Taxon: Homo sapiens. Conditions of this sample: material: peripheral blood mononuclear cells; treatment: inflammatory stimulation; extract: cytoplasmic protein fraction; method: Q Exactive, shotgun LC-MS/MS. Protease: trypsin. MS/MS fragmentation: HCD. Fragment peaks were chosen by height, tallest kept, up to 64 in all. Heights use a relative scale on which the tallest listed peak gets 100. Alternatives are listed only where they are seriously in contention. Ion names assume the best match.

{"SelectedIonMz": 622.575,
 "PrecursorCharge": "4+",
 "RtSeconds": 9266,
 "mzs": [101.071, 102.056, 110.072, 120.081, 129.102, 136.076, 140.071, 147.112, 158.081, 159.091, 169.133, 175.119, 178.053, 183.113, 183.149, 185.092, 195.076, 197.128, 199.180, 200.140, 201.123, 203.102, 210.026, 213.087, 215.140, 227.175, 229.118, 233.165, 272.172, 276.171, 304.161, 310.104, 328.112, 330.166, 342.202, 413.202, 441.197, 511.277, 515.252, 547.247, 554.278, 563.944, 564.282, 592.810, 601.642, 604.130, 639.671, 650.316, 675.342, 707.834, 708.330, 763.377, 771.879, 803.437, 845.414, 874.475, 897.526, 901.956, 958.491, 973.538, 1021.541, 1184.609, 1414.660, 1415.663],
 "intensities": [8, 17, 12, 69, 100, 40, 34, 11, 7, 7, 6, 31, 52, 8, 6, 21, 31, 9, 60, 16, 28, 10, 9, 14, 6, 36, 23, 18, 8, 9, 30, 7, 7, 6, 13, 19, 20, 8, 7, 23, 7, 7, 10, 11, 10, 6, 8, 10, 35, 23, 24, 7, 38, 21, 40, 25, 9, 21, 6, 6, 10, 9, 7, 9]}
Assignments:
| m/z | ion |
|---|---|
| 175.119 | y1 +R |
| 304.161 | y2 +E |
| 547.247 | y4 +NE |
| 675.342 | y5 +K |
| 803.437 | y6 +K |
| 874.475 | y7 +A |
| 1021.541 | y8 +F |
| 511.277 | y8++ |
| 1184.609 | y9 +Y |
| 592.810 | y9++ |
| 650.316 | y10++ +D |
| 1414.660 | y11 +D |
| 707.834 | y11++ |
| 771.879 | y12++ +K |
| 845.414 | y13++ +F |
| 563.944 | y13+++ |
| 901.956 | y14++ +L |
| 601.642 | y14+++ |
| 958.491 | y15++ +I |
| 213.087 | b2-H2O |
| 328.112 | b3-H2O |
| 441.197 | b4-H2O |
| 554.278 | b5-H2O |
| 102.056 | a1 |
| 203.102 | a2 |
| 199.180 | internal LL-CO |
| 200.140 | internal AK |
| 201.123 | internal DL-CO |
| 227.175 | internal LL |
| 229.118 | internal DL |
| 276.171 | internal FK |
| 330.166 | internal TDL |
| 342.202 | internal DLL |
| 120.081 | Imm-F |
| 136.076 | Imm-Y |
| 564.282 | y13+++ M+1 |
| 708.330 | y11++ M+1 |
| 1415.663 | y11 M+1 |
Potential peptides:
* ETDLLILFKDDYFAKKNEER	very high
Elemental formula: C113H175N27O36 | Matched intensity: 65% | Cleavages seen: 14 of 19 | Protein match: Lupus La protein (SSB, P05455) | Position in protein: 177-196 | Order not shown by the fragments: E1-L5, N17-E18